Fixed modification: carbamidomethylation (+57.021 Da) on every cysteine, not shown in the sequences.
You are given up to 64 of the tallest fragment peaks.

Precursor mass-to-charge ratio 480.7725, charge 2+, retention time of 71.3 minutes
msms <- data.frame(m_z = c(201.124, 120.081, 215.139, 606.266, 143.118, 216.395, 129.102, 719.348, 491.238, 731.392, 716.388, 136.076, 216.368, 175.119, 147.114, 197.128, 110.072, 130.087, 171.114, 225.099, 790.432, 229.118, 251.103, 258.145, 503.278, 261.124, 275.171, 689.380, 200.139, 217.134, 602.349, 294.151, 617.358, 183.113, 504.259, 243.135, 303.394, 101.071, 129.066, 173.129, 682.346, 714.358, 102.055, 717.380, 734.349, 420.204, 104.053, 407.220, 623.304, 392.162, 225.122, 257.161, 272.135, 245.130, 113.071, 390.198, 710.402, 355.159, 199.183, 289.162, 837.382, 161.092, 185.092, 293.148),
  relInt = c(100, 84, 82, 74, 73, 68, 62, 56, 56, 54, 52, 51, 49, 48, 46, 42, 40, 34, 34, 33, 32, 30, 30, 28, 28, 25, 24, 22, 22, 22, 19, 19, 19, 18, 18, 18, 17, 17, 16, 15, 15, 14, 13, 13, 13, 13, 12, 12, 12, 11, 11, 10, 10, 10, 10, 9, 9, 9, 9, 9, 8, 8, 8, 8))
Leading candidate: KLLDASDAK, probability 0.99
Modifications: none
Molecular formula: C41H73N11O15
Monoisotopic mass: 959.5288 Da
Precursor error: +1.8 ppm
Intensity explained: 21%
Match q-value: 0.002
Protein: Transcription elongation factor A protein 2 (TCEA2, Q15560)
Taxon: Homo sapiens
Order not shown by the fragments: K1-L2, S6-A8
Fragment matches: [(130.09, "y1-17"), (147.11, "y1"), (201.12, "y2-17"), (420.20, "y4"), (491.24, "y5"), (606.27, "y6"), (719.35, "y7")]

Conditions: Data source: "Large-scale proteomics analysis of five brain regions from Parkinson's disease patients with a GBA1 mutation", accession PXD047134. Species: Homo sapiens. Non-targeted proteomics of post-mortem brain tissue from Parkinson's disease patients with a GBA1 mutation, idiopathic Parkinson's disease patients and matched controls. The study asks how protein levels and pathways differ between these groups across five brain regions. The sample: material: brain tissue; clinical group: idiopathic Parkinson's disease. Enzymatic digestion was performed using trypsin. How were the spectra acquired? On Q Exactive HF, using HCD.